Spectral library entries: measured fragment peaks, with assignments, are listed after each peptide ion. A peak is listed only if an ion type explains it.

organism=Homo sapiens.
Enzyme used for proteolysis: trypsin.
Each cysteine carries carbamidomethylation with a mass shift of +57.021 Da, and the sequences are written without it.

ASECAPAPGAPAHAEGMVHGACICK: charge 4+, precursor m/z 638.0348
129.102 4.5 <y(1)-H2O>
133.043 5.9 <imm. C(cam)>
141.066 3.3 <b(2)-H2O>
141.102 11.8 <int AP-CO>
169.097 9.9 <int AP>
204.080 3.8 <int CA-CO>
226.118 5.2 <int APG>
232.076 3.5 <int CA>
270.109 4.7 <b(3)-H2O>
307.144 3.7 <y(2)>
645.299 3.1 <y(19)^3>
708.318 10.4 <y(6)>
735.330 3.5 <y(13)^2>
845.376 5.6 <y(7)>
883.404 3.4 <y(17)^2>
1132.511 3.3 <y(10)>
1332.596 5.2 <y(12)>
1637.737 33.6 <y(15)>
1708.784 3.6 <y(16)>
1862.844 100.0 <y(18)>
1933.893 6.5 <y(19)>
2030.948 4.3 <y(20)>
Chance of being right: 0.99